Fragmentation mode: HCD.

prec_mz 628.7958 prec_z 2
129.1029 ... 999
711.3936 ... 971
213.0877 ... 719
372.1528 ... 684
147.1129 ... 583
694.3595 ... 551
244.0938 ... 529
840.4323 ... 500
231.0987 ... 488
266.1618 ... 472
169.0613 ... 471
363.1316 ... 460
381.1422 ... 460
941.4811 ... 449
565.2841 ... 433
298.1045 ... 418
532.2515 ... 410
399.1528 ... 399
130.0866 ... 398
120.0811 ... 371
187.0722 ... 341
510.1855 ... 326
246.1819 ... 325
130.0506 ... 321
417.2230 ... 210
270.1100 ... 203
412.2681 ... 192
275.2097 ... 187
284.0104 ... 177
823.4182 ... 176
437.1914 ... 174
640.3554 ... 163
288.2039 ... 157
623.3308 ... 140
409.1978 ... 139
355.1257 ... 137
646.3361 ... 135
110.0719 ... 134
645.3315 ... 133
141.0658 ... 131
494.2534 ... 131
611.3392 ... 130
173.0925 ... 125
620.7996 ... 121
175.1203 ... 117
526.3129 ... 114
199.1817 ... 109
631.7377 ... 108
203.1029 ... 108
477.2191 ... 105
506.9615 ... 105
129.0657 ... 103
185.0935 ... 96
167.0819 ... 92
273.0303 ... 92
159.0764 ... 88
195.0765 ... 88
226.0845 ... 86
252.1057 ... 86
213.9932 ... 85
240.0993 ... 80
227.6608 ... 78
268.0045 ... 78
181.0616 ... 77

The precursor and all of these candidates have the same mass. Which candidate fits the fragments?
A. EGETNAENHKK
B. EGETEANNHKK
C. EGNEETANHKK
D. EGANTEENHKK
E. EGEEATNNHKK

B; EGETEANNHKK. b and y ions matched to peaks: 7 for A, 9 for B, 5 for C, 6 for D and 7 for E.

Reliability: very strong, 99%
Annotated peaks: 110.07 Imm-H, 129.10 y1-H2O, 130.09 y1-NH3, 147.11 y1, 159.08 a2, 169.06 b2-H2O, 187.07 b2, 275.21 y2, 298.10 b3-H2O, 399.15 b4-H2O, 412.27 y3, 437.19 int(ANNH), 526.31 y4, 623.33 y5-NH3, 640.36 y5, 694.36 y6-NH3, 711.39 y6, 823.42 y7-NH3, 840.43 y7, 941.48 y8